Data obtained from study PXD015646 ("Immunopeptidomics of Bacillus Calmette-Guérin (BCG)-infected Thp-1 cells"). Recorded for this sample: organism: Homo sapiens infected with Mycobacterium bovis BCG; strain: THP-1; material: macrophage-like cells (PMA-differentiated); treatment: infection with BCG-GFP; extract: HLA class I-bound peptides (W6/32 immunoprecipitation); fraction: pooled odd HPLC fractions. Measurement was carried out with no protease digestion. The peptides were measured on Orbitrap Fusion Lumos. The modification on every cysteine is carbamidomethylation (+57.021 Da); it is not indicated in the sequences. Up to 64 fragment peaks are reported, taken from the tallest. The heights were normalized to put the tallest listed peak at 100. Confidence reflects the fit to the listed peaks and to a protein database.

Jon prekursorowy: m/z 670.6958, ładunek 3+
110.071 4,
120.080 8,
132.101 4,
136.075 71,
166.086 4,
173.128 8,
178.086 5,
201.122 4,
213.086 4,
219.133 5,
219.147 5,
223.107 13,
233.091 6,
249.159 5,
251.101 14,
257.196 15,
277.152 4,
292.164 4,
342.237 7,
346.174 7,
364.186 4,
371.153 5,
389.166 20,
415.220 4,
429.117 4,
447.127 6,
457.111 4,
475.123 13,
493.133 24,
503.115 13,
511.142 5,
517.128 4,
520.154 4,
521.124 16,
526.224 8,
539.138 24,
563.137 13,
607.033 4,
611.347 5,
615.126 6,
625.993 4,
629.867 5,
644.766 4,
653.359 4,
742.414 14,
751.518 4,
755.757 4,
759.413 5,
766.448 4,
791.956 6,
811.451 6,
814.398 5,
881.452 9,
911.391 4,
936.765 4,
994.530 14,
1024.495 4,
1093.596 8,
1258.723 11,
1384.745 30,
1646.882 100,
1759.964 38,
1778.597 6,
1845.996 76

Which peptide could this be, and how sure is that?
YSIYVYKVLKQVHPDTG
Match probability: 99%
Close rivals: none

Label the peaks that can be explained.
389.166 [y4]; 526.224 [y5]; 881.452 [y8]; 994.530 [y9]; 1093.596 [y10]; 611.347 [y11^2]; 1384.745 [y12]; 742.414 [y13^2]; 1646.882 [y14]; 1759.964 [y15]; 251.101 [b2]; 364.186 [b3]; 811.451 [b13^2]; 371.153 [y4-18]; 233.091 [b2-18]; 346.174 [b3-18]; 223.107 [a2]; 173.128 [int SI-28]; 201.122 [int SI]; 213.086 [int PD]; 249.159 [int IY-28]; 277.152 [int IY]; 292.164 [int YK]; 110.071 [imm H]; 136.075 [imm Y]

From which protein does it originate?
Histone H2B type 3-B (H2BC26, Q8N257, Homo sapiens), residues 38 to 54; it is shared, with other genes numbering 4.

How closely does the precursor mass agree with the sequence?
The error is +1.7 ppm relative to the theoretical m/z of 670.6947.

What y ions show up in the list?
y4, y5, y8, y9, y10, y11, y12, y13, y14 and y15.